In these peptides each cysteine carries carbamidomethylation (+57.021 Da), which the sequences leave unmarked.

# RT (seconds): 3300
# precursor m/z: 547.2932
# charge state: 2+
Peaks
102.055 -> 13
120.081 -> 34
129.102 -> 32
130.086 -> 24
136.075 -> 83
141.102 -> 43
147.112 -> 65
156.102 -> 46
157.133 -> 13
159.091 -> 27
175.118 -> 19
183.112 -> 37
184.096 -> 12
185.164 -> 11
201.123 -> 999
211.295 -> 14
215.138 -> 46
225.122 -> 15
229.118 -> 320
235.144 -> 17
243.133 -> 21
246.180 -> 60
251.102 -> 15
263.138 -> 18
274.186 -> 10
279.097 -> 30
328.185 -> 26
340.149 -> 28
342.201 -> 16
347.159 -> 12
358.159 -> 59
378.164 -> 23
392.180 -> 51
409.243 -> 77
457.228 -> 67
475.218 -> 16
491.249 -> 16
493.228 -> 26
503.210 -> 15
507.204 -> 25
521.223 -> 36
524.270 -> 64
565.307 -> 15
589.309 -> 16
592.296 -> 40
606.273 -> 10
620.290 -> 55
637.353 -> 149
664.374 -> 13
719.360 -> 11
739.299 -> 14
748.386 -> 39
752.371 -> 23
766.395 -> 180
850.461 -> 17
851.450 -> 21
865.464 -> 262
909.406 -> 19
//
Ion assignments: 147.112 [y1 +K], 246.180 [y2 +V], 409.243 [y3 +Y], 524.270 [y4 +D], 637.353 [y5 +L], 766.395 [y6 +E], 865.464 [y7 +V], 229.118 [b2 +DI], 328.185 [b3 +V], 457.228 [b4 +E], 129.102 [y1-H2O], 130.086 [y1-NH3], 748.386 [y6-H2O], 201.123 [a2], 215.138 [int EL-CO], 225.122 [int EL-H2O], 235.144 [int YV-CO], 243.133 [int EL], 251.102 [int DY-CO], 263.138 [int YV], 279.097 [int DY], 340.149 [int ELD-H2O], 342.201 [int IVE], 358.159 [int ELD], 378.164 [int DYV], 392.180 [int LDY], 491.249 [int LDYV], 521.223 [int ELDY], 102.055 [E immonium], 136.075 [Y immonium]
Suggested sequence: DIVELDYVK (confidence 99%)
Precursor error: +1.4 ppm
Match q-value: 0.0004

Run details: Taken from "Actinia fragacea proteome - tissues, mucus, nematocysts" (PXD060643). The sample comes from Actinia fragacea. The sample: material: nematocysts; extract: SDT buffer protein extract, trypsin digest. Digestion was done with trypsin. The mass spectrometer was Q Exactive HF.